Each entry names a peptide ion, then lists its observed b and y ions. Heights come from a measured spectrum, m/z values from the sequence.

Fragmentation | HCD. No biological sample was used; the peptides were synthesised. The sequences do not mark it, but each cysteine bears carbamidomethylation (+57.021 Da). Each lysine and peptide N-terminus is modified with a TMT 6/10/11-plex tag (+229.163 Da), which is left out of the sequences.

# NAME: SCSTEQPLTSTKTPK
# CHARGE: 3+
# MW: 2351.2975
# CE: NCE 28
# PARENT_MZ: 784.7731
| mz | relative abundance [%] | Ion |
| --- | --- | --- |
| 317.202 | 16 | b1 |
| 376.276 | 15 | y1 |
| 466.321 | 18 | y4^2+ |
| 473.328 | 75 | y2 |
| 477.233 | 10 | b2 |
| 516.845 | 24 | y5^2+ |
| 560.361 | 33 | y6^2+ |
| 564.265 | 10 | b3 |
| 574.376 | 34 | y3 |
| 610.884 | 31 | y7^2+ |
| 665.313 | 13 | b4 |
| 715.953 | 100 | y9^2+ |
| 779.982 | 36 | y10^2+ |
| 794.355 | 34 | b5 |
| 844.503 | 10 | y11^2+ |
| 889.972 | 45 | b12^2+ |
| 895.027 | 8 | y12^2+ |
| 922.414 | 50 | b6 |
| 938.543 | 10 | y13^2+ |
| 940.495 | 41 | b13^2+ |
| 1119.714 | 8 | y6 |
| 1132.551 | 5 | b8 |
| 1220.761 | 4 | y7 |
$$$$

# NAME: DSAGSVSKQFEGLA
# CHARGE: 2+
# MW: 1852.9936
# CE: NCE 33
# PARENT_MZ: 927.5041
| mz | relative abundance [%] | Ion |
| --- | --- | --- |
| 345.197 | 77 | b1 |
| 432.229 | 35 | b2 |
| 503.266 | 30 | b3 |
| 560.288 | 18 | b4 |
| 595.843 | 41 | b8^2+ |
| 604.348 | 8 | y9^2+ |
| 647.320 | 42 | b5 |
| 659.872 | 80 | b9^2+ |
| 733.406 | 53 | b10^2+ |
| 746.388 | 27 | b6 |
| 797.927 | 100 | b11^2+ |
| 826.438 | 86 | b12^2+ |
| 833.420 | 17 | b7 |
| 882.980 | 44 | b13^2+ |
| 1021.588 | 10 | y7 |
| 1108.620 | 20 | y8 |
| 1190.678 | 4 | b8 |
| 1207.688 | 7 | y9 |
| 1294.720 | 3 | y10 |
| 1351.742 | 9 | y11 |
| 1422.779 | 7 | y12 |
| 1509.811 | 9 | y13 |
$$$$

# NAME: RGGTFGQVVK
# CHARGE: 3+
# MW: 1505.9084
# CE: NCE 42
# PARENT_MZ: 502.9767
| mz | relative abundance [%] | Ion |
| --- | --- | --- |
| 193.639 | 3 | b1^2+ |
| 238.176 | 1 | y2^2+ |
| 250.661 | 1 | b3^2+ |
| 301.185 | 6 | b4^2+ |
| 374.719 | 4 | b5^2+ |
| 376.276 | 100 | y1 |
| 386.271 | 7 | b1 |
| 403.230 | 13 | b6^2+ |
| 467.259 | 48 | b7^2+ |
| 475.344 | 88 | y2 |
| 500.314 | 2 | b3 |
| 516.793 | 9 | b8^2+ |
| 566.327 | 8 | b9^2+ |
| 574.413 | 29 | y3 |
| 601.362 | 4 | b4 |
| 702.471 | 3 | y4 |
| 748.430 | 4 | b5 |
| 759.493 | 6 | y5 |
| 805.452 | 16 | b6 |
| 933.510 | 16 | b7 |
| 1032.579 | 3 | b8 |
| 1121.652 | 1 | y9 |
| 1131.647 | 1 | b9 |
$$$$

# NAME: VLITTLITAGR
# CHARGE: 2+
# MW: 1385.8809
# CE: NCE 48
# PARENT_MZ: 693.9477
| mz | relative abundance [%] | Ion |
| --- | --- | --- |
| 175.119 | 49 | y1 |
| 232.140 | 12 | y2 |
| 303.178 | 15 | y3 |
| 329.239 | 100 | b1 |
| 404.225 | 13 | y4 |
| 442.323 | 70 | b2 |
| 517.309 | 6 | y5 |
| 555.407 | 27 | b3 |
| 630.393 | 6 | y6 |
| 656.454 | 18 | b4 |
| 731.441 | 5 | y7 |
| 757.502 | 19 | b5 |
| 832.489 | 8 | y8 |
| 870.586 | 4 | b6 |
| 945.573 | 6 | y9 |
| 1058.657 | 8 | y10 |
$$$$

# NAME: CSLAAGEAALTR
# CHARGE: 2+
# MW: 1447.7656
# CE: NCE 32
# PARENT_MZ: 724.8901
| mz | relative abundance [%] | Ion |
| --- | --- | --- |
| 175.119 | 92 | y1 |
| 276.167 | 15 | y2 |
| 389.251 | 7 | y3 |
| 390.201 | 85 | b1 |
| 460.288 | 6 | y4 |
| 477.233 | 55 | b2 |
| 531.325 | 79 | y5 |
| 590.317 | 60 | b3 |
| 660.367 | 8 | y6 |
| 661.354 | 73 | b4 |
| 717.389 | 41 | y7 |
| 732.391 | 61 | b5 |
| 788.426 | 51 | y8 |
| 789.413 | 46 | b6 |
| 859.463 | 72 | y9 |
| 918.455 | 76 | b7 |
| 972.547 | 34 | y10 |
| 989.492 | 46 | b8 |
| 1059.579 | 79 | y11 |
| 1060.529 | 100 | b9 |
| 1173.614 | 26 | b10 |
| 1274.661 | 27 | b11 |
$$$$

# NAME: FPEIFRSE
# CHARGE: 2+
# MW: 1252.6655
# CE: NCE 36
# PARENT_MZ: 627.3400
| mz | relative abundance [%] | Ion |
| --- | --- | --- |
| 377.239 | 55 | b1 |
| 391.194 | 4 | y3 |
| 538.262 | 6 | y4 |
| 603.334 | 40 | b3 |
| 651.346 | 23 | y5 |
| 716.418 | 36 | b4 |
| 780.389 | 7 | y6 |
| 863.486 | 17 | b5 |
| 877.441 | 100 | y7 |
$$$$

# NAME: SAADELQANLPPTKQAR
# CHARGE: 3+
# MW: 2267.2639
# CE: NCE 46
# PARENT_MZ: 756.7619
| mz | relative abundance [%] | Ion |
| --- | --- | --- |
| 175.119 | 11 | y1 |
| 246.156 | 3 | y2 |
| 317.202 | 14 | b1 |
| 374.215 | 3 | y3 |
| 388.239 | 17 | b2 |
| 459.276 | 16 | b3 |
| 465.290 | 4 | y6^2+ |
| 513.817 | 9 | y7^2+ |
| 574.303 | 77 | b4 |
| 703.346 | 100 | b5 |
| 731.473 | 2 | y4 |
| 816.430 | 26 | b6 |
| 832.520 | 1 | y5 |
| 929.573 | 9 | y6 |
| 944.489 | 10 | b7 |
| 1015.526 | 2 | b8 |
| 1026.626 | 20 | y7 |
| 1129.569 | 2 | b9 |
| 1139.710 | 2 | y8 |
| 1253.753 | 1 | y9 |
| 1324.790 | 1 | y10 |
$$$$

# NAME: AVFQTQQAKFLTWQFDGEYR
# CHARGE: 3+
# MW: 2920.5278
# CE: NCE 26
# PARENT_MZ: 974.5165
| mz | relative abundance [%] | Ion |
| --- | --- | --- |
| 175.119 | 10 | y1 |
| 301.207 | 16 | b1 |
| 338.182 | 42 | y2 |
| 400.276 | 17 | b2 |
| 524.246 | 100 | y4 |
| 547.344 | 10 | b3 |
| 639.273 | 5 | y5 |
| 675.403 | 6 | b4 |
| 730.935 | 32 | b9^2+ |
| 776.450 | 5 | b5 |
| 786.342 | 3 | y6 |
| 804.469 | 18 | b10^2+ |
| 861.011 | 29 | b11^2+ |
| 909.972 | 4 | y12^2+ |
| 911.535 | 20 | b12^2+ |
| 914.400 | 6 | y7 |
| 945.491 | 9 | y13^2+ |
| 1004.575 | 8 | b13^2+ |
| 1032.568 | 4 | b7 |
| 1068.604 | 5 | b14^2+ |
| 1100.480 | 7 | y8 |
| 1103.605 | 4 | b8 |
| 1124.073 | 5 | y16^2+ |
| 1188.103 | 5 | y17^2+ |
| 1199.652 | 48 | b16^2+ |
| 1201.527 | 6 | y9 |
| 1261.637 | 4 | y18^2+ |
| 1292.684 | 16 | b18^2+ |
| 1314.611 | 4 | y10 |
$$$$

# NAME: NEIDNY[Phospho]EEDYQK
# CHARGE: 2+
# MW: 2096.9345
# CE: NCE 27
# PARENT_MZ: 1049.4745
| mz | relative abundance [%] | Ion |
| --- | --- | --- |
| 344.213 | 22 | b1 |
| 376.276 | 40 | y1 |
| 473.256 | 42 | b2 |
| 504.334 | 18 | y2 |
| 586.340 | 38 | b3 |
| 667.398 | 100 | y3 |
| 701.367 | 94 | b4 |
| 782.425 | 19 | y4 |
| 815.410 | 10 | b5 |
| 911.467 | 12 | y5 |
| 1058.439 | 9 | b6 |
| 1187.482 | 8 | b7 |
| 1283.539 | 4 | y7 |
| 1316.525 | 11 | b8 |
| 1397.582 | 46 | y8 |
| 1431.551 | 46 | b9 |
| 1512.609 | 23 | y9 |
| 1594.615 | 8 | b10 |
| 1625.693 | 15 | y10 |
| 1722.673 | 10 | b11 |
$$$$

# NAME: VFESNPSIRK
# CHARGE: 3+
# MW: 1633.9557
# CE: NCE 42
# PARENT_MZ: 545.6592
| mz | relative abundance [%] | Ion |
| --- | --- | --- |
| 266.692 | 4 | y2^2+ |
| 323.234 | 6 | y3^2+ |
| 329.239 | 70 | b1 |
| 376.276 | 100 | y1 |
| 415.276 | 28 | y5^2+ |
| 472.298 | 10 | y6^2+ |
| 476.307 | 46 | b2 |
| 515.814 | 40 | y7^2+ |
| 532.377 | 4 | y2 |
| 580.335 | 12 | y8^2+ |
| 605.350 | 60 | b3 |
| 630.351 | 9 | b9^2+ |
| 653.869 | 55 | y9^2+ |
| 692.382 | 44 | b4 |
| 806.425 | 53 | b5 |
| 829.546 | 17 | y5 |
| 903.477 | 3 | b6 |
| 943.589 | 3 | y6 |
| 990.509 | 7 | b7 |
| 1030.621 | 10 | y7 |
| 1159.663 | 5 | y8 |
| 1306.732 | 11 | y9 |
$$$$

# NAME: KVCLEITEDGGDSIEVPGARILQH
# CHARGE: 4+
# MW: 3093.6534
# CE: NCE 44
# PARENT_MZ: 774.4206
| mz | relative abundance [%] | Ion |
| --- | --- | --- |
| 156.077 | 72 | y1 |
| 294.218 | 7 | b1^2+ |
| 343.752 | 5 | b2^2+ |
| 397.219 | 2 | y3 |
| 423.767 | 18 | b3^2+ |
| 446.262 | 7 | y8^2+ |
| 480.309 | 14 | b4^2+ |
| 510.303 | 2 | y4 |
| 544.831 | 100 | b5^2+ |
| 587.428 | 11 | b1 |
| 601.373 | 42 | b6^2+ |
| 651.896 | 26 | b7^2+ |
| 686.497 | 4 | b2 |
| 716.418 | 17 | b8^2+ |
| 737.442 | 11 | y6 |
| 773.931 | 32 | b9^2+ |
| 794.463 | 6 | y7 |
| 802.442 | 8 | b10^2+ |
| 830.953 | 8 | b11^2+ |
| 846.527 | 2 | b3 |
| 888.466 | 24 | b12^2+ |
| 891.516 | 52 | y8 |
| 931.982 | 6 | b13^2+ |
| 959.611 | 2 | b4 |
| 990.584 | 8 | y9 |
| 1088.654 | 15 | b5 |
| 1119.627 | 5 | y10 |
| 1201.738 | 5 | b6 |
| 1302.786 | 2 | b7 |
$$$$

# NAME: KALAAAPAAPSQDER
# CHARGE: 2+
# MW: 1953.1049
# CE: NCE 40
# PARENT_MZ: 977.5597
| mz | relative abundance [%] | Ion |
| --- | --- | --- |
| 175.119 | 66 | y1 |
| 304.162 | 100 | y2 |
| 541.360 | 6 | b7^2+ |
| 547.247 | 6 | y4 |
| 576.879 | 17 | b8^2+ |
| 587.428 | 56 | b1 |
| 658.465 | 44 | b2 |
| 731.332 | 25 | y6 |
| 771.549 | 41 | b3 |
| 802.369 | 10 | y7 |
| 842.586 | 68 | b4 |
| 913.624 | 50 | b5 |
| 970.459 | 35 | y9 |
| 984.661 | 55 | b6 |
| 1041.496 | 24 | y10 |
| 1112.533 | 21 | y11 |
| 1152.750 | 16 | b8 |
| 1183.570 | 22 | y12 |
| 1223.788 | 14 | b9 |
| 1296.654 | 14 | y13 |
| 1367.691 | 28 | y14 |
$$$$

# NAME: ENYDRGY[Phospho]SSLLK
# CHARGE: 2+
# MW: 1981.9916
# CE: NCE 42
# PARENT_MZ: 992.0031
| mz | relative abundance [%] | Ion |
| --- | --- | --- |
| 359.213 | 33 | b1 |
| 376.276 | 100 | y1 |
| 473.256 | 25 | b2 |
| 489.360 | 33 | y2 |
| 602.444 | 11 | y3 |
| 616.834 | 13 | y8^2+ |
| 636.319 | 15 | b3 |
| 689.476 | 9 | y4 |
| 751.346 | 49 | b4 |
| 776.508 | 10 | y5 |
| 907.447 | 10 | b5 |
| 1076.559 | 12 | y7 |
| 1232.660 | 5 | y8 |
| 1510.750 | 4 | y10 |
$$$$

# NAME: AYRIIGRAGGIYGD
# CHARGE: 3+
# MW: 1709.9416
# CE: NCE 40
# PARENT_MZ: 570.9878
| mz | relative abundance [%] | Ion |
| --- | --- | --- |
| 134.045 | 100 | y1 |
| 191.066 | 100 | y2 |
| 301.207 | 39 | b1 |
| 310.690 | 87 | b3^2+ |
| 354.130 | 39 | y3 |
| 367.232 | 9 | b4^2+ |
| 423.774 | 9 | b5^2+ |
| 452.284 | 9 | b6^2+ |
| 464.271 | 30 | b2 |
| 530.335 | 9 | b7^2+ |
| 594.364 | 9 | b9^2+ |
| 622.875 | 65 | b10^2+ |
| 679.417 | 26 | b11^2+ |
| 705.878 | 9 | y13^2+ |
| 865.416 | 30 | y9 |
| 978.500 | 26 | y10 |
| 1091.584 | 35 | y11 |
$$$$